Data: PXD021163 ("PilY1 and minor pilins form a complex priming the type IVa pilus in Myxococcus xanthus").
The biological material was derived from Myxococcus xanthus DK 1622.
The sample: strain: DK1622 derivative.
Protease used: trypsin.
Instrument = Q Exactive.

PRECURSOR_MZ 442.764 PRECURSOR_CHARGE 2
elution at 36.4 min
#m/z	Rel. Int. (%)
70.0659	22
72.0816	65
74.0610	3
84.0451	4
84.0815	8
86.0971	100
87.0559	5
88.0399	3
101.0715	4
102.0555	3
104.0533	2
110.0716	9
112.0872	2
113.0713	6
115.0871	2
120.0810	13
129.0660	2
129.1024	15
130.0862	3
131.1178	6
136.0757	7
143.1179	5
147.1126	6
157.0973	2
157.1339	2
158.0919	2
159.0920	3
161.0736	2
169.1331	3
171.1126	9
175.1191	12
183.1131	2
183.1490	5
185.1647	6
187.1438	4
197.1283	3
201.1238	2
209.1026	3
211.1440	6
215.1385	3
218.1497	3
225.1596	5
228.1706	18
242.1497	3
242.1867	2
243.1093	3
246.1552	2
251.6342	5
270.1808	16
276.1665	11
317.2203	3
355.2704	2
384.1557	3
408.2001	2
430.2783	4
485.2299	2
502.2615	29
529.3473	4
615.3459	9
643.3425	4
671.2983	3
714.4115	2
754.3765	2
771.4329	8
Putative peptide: LGVIPETR, probable
Formula: C39H69N11O12 | Monoisotopic mass: 883.5127 Da | Explained intensity: 67% | Cleavages seen: 6 of 7 | Measured neutral mass: 883.513 Da | Order taken from the database: P5-E6
Ion assignments: y(1) (175.12) | y(2) (276.17) | y(4) (502.26) | y(4)++ (251.63) | y(5) (615.35) | y(6) (714.41) | y(7) (771.43) | b(2) (171.11) | b(3) (270.18) | y(1)-NH3 (158.09) | y(4)-NH3 (485.23) | a(2) (143.12) | a(3) (242.19) | internal GV-CO (129.10) | internal GV (157.10) | internal IP-CO (183.15) | internal IP (211.14) | imm(P) (70.07) | imm(V) (72.08) | imm(T) (74.06) | imm(E-H2O) (84.05) | imm(L/I) (86.10) | imm(E) (102.06) | imm(R-NH3) (112.09)